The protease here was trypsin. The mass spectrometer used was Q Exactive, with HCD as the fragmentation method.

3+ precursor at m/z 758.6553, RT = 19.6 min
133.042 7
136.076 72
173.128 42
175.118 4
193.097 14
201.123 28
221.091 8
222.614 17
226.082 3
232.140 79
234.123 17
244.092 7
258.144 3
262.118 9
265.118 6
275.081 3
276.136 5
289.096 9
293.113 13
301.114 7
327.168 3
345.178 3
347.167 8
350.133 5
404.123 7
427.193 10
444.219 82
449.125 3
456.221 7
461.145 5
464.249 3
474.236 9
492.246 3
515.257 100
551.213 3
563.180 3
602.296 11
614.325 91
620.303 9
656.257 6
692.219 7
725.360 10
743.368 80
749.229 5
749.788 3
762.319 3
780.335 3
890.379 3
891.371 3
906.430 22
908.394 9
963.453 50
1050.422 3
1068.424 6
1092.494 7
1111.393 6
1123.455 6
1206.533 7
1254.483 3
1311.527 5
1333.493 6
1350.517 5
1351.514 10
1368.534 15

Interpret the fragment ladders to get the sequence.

Precursor record: m/z 758.6553 | charge 3+ | neutral mass 2272.944 Da.

y ladder (C-terminus first), start = water + proton (19.018):
y1 175.118: +156.100 = R
y2 232.140: +57.022 = G
y3 347.167: +115.027 = D
y4 444.219: +97.052 = P
y5 515.257: +71.038 = A
y6 614.325: +99.068 = V
y7 743.368: +129.043 = E
y8 906.430: +163.062 = Y
y9 963.453: +57.023 = G
y10 1092.494: +129.041 = E
y11 1206.533: +114.039 = N
From the end of the y ladder to the whole peptide (MH+): 1067.42 = a stretch of undetermined residues

The b series is read from the N-terminus and starts from a proton (1.007):
b2 201.123: +200.116 = possibly L/I + S, or T + V
b3 258.144: +57.021 = G
b4 345.178: +87.034 = S
b5 492.246: +147.068 = F
b6 620.303: +128.057 = Q
b7 780.335: +160.032 = C(+57.02)
b8 908.394: +128.059 = Q
b9 1068.424: +160.030 = C(+57.02)
b? 1368.534: +300.110 = possibly H + Y, or N + W

That gives (200.116 Da)GSFQC(+57.02)QC(+57.02)NEGYEVAPDGR; these steps do not settle the rest.

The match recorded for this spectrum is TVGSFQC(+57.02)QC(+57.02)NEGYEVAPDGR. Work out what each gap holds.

- TV: calculated 200.116, observed 200.116
The peptide's calculated mass is 2272.948 Da.

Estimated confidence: secure
Ions assigned:
m/z 133.042: Imm-C(cam)
m/z 136.076: Imm-Y
m/z 173.128: a2
m/z 175.118: y1
m/z 193.097: int GY-CO
m/z 201.123: b2
m/z 221.091: int GY
m/z 222.614: y4++
m/z 226.082: int NE-H2O
m/z 232.140: y2
m/z 244.092: int NE
m/z 258.144: b3
m/z 265.118: int YE-CO
m/z 275.081: int C(+57.02)N
m/z 276.136: int FQ
m/z 289.096: int QC(+57.02)
m/z 293.113: int YE
m/z 301.114: int NEG
m/z 327.168: b4-H2O
m/z 345.178: b4
m/z 347.167: y3
m/z 350.133: int EGY
m/z 404.123: int C(+57.02)NE
m/z 427.193: y4-NH3
m/z 444.219: y4
m/z 449.125: int C(+57.02)QC(+57.02)
m/z 461.145: int C(+57.02)NEG
m/z 464.249: a5
m/z 474.236: b5-H2O
m/z 492.246: b5
m/z 515.257: y5
m/z 602.296: b6-H2O
m/z 614.325: y6
m/z 620.303: b6
m/z 725.360: y7-H2O
m/z 743.368: y7
m/z 762.319: b7-H2O
m/z 780.335: b7
m/z 890.379: b8-H2O
m/z 891.371: b8-NH3
m/z 906.430: y8
m/z 908.394: b8
m/z 963.453: y9
m/z 1050.422: b9-H2O
m/z 1068.424: b9
m/z 1092.494: y10
m/z 1206.533: y11
m/z 1350.517: b12-H2O
m/z 1351.514: b12-NH3
m/z 1368.534: b12